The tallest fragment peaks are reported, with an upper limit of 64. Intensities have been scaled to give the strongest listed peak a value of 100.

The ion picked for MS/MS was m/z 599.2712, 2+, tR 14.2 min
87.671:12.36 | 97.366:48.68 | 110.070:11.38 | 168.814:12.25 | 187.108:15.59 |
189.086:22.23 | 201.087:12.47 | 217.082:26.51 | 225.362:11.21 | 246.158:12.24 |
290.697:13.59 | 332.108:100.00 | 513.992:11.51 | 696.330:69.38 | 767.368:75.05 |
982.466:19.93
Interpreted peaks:
696.330  y7
767.368  y8 +A
217.082  b2 +SE
332.108  b3 +D
187.108  y2-NH3
189.086  a2
First choice: SEDVAGYSQGGK
ID confidence: 90%
Mods: none
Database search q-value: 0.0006
Precursor neutral mass: 1196.528 Da
Order not fixed by the main ion series: S1-E2, G6-K12

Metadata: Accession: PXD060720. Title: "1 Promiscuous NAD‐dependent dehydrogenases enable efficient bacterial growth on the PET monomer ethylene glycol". Species of origin: Paracoccus denitrificans SD1. Recorded for this sample: material: cells. Protein digestion was performed with trypsin. Run on Orbitrap Exploris 480, fragmented with HCD.